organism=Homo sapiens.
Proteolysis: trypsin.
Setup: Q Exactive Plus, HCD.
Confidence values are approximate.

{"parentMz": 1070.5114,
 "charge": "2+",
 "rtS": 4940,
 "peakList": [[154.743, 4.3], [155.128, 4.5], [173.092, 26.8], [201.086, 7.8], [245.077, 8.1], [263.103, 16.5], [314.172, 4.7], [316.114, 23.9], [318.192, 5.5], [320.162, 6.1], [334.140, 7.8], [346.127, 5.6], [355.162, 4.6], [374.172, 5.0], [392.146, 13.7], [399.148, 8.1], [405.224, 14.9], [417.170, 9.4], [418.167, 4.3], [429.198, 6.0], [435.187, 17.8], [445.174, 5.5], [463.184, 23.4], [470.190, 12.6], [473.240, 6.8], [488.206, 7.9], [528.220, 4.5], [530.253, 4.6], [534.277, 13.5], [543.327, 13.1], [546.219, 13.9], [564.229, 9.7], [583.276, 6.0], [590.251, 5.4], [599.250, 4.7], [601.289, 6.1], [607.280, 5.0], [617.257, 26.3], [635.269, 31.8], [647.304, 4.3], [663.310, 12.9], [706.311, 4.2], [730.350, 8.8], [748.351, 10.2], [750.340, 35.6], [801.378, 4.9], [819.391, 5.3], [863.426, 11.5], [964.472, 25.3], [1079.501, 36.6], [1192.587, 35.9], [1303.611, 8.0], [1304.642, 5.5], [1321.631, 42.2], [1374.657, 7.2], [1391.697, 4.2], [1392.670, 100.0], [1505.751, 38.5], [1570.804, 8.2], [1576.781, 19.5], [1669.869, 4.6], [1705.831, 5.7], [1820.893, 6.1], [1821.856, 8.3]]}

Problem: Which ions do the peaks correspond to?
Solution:
155.128,y1
173.092,b2
201.086,EA internal
245.077,DE internal
263.103,FD internal
314.172,EAI internal
316.114,DEA internal
318.192,y2
320.162,b3
334.140,AFD internal
346.127,SEE internal
392.146,FDE internal
405.224,y3
429.198,DEAI internal
435.187,b4
463.184,AFDE internal
546.219,b5-H2O
564.229,b5
617.257,b6-H2O
635.269,b6
663.310,y5
730.350,b7-H2O
748.351,b7
750.340,y6
801.378,b8-H2O
819.391,b8
863.426,y7
964.472,y8
1079.501,y9
1192.587,y10
1303.611,y11-H2O
1321.631,y11
1374.657,y12-H2O
1392.670,y12
1505.751,y13
1576.781,y14
1705.831,y15

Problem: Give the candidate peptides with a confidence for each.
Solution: TAFDEAIAELDTLSEESYK(+8)
Match confidence: 0.99
Close rivals: none in contention

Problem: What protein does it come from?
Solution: 14-3-3 protein zeta/delta (YWHAZ, P63104), residues 194 to 212.

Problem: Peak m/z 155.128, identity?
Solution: You are looking at y1 at m/z 155.128, which corresponds to the last residue (K), charge 1+.

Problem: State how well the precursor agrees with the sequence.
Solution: Calculated m/z 1070.5066 implies an error of +4.5 ppm.

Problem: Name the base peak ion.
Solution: m/z 1392.670 represents y12, namely the last 12 residues (AELDTLSEESYK), charge 1+.